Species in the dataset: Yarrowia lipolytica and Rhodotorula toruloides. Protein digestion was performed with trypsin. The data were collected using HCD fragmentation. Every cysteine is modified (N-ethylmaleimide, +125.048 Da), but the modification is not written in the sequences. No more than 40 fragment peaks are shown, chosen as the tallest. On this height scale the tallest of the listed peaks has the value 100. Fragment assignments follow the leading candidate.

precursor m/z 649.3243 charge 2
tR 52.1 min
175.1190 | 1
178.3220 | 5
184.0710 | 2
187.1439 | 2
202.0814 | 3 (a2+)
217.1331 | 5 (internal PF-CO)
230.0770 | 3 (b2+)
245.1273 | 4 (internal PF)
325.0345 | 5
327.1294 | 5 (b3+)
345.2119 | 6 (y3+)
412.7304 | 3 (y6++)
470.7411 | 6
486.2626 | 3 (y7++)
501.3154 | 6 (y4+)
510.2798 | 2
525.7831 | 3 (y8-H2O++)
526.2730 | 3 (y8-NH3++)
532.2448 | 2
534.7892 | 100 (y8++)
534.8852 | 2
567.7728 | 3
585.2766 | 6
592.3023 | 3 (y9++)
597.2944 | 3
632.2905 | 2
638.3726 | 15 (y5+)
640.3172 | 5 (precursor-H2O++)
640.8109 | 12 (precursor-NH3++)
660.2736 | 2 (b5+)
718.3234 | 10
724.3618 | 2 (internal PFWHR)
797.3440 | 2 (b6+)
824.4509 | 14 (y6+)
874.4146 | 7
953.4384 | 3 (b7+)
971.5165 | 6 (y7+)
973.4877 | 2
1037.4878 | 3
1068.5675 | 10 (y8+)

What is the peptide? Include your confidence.
NDPFWHRPTK (prob. 99%)

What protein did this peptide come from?
Uncharacterized protein (FGENESH: predicted gene_4.153, A0A0K3CH52, Rhodotorula toruloides), residues 137 to 146; the same sequence is also encoded elsewhere (other genes: 2).

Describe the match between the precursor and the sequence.
The calculated m/z comes out at 649.3255, for an error of -1.8 ppm.

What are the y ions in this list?
y3, y4, y5, y6, y7, y8 and y9.